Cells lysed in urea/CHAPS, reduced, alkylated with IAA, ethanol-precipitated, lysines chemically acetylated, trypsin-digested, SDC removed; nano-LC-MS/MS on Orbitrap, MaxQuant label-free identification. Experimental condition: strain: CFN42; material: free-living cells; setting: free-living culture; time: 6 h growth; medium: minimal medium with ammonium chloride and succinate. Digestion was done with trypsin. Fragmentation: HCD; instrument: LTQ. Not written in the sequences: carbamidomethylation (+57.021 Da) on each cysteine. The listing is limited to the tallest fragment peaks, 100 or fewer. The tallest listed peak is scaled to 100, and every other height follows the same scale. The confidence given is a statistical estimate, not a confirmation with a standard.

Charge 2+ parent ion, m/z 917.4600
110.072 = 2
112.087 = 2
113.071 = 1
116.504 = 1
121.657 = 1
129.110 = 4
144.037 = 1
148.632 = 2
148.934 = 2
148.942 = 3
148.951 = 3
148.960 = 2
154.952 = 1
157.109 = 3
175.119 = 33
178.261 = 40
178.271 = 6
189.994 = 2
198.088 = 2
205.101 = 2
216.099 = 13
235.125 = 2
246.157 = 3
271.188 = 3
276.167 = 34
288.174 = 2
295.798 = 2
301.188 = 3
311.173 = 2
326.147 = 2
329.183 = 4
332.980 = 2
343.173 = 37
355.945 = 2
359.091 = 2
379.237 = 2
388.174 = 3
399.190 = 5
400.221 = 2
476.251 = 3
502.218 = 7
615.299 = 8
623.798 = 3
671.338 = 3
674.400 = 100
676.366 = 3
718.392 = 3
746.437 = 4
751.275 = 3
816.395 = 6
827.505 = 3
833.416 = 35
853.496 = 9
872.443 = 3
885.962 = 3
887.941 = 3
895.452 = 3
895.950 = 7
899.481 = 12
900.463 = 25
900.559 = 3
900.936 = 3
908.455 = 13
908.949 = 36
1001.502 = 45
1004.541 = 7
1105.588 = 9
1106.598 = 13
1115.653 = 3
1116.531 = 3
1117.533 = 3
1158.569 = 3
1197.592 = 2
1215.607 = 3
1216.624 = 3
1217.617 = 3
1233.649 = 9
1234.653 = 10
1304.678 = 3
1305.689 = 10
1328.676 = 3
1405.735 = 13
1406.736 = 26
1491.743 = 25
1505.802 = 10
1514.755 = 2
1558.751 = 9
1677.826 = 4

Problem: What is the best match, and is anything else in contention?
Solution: RADYLVDTSHSIAETR
Match probability: 99%
Alternative assignments: none in contention

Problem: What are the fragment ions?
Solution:
  175.119 y1
  276.167 y2
  476.251 y4
  676.366 y6
  900.463 y8
  1001.502 y9
  1116.531 y10
  1215.607 y11
  1328.676 y12
  1491.743 y13
  1677.826 y15
  343.173 b3
  718.392 b6
  833.416 b7
  1158.569 b10
  1558.751 b14
  157.109 y1-H2O
  1197.592 y11-H2O
  326.147 b3-NH3
  816.395 b7-NH3
  908.455 p-H2O²⁺
  908.949 p-NH3²⁺
  110.072 imm(H)
  112.087 imm(R-NH3)
  1117.533 y10 M+1

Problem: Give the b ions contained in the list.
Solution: b3, b6, b7, b10 and b14.

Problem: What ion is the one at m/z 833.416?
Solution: The identity of the m/z 833.416 peak is b7: the first 7 residues (RADYLVD), charge 1+.